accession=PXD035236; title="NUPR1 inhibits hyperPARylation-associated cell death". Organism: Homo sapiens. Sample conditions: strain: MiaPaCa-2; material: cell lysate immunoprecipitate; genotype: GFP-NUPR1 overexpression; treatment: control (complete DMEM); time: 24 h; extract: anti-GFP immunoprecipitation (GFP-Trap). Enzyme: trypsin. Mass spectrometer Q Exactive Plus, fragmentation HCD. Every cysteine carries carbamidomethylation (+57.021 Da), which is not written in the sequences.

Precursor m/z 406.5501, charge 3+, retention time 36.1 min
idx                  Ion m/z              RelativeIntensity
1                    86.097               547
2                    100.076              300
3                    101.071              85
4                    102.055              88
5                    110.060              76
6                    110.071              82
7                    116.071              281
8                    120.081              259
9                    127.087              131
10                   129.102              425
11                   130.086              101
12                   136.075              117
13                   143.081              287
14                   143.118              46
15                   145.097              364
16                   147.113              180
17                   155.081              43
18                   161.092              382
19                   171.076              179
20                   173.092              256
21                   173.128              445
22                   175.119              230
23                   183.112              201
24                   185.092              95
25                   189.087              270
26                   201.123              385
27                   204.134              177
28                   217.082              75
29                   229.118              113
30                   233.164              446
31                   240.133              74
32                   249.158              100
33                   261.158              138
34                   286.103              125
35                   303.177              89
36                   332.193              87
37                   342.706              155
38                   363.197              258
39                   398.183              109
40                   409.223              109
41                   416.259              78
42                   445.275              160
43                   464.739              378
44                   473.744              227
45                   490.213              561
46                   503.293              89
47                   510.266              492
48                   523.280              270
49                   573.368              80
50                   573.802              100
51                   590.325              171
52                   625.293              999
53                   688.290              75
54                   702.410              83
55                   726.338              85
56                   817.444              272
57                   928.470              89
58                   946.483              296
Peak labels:
- 147.113: y1
- 204.134: y2
- 332.193: y3
- 445.275: y4
- 573.368: y5
- 702.410: y6
- 817.444: y7
- 409.223: y7^2
- 946.483: y8
- 473.744: y8^2
- 523.280: y9^2
- 573.802: y10^2
- 173.092: b2
- 129.102: y1-18
- 130.086: y1-17
- 342.706: y6-18^2
- 928.470: y8-18
- 464.739: y8-18^2
- 155.081: b2-18
- 145.097: a2
- 86.097: immonium L/I
- 101.071: immonium Q
- 102.055: immonium E
Sequence: ATVEDEKLQGK
Confidence: 0.99
Next best: n/a
Modified residues: none | Molecular formula: C51H88N14O20 | Theoretical neutral mass: 1216.6299 Da | Explained intensity: 37% | Bonds covered: 10 of 10 | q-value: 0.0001 | Taxon: Homo sapiens | Measured neutral mass: 1216.628 Da | Order not shown by the fragments: none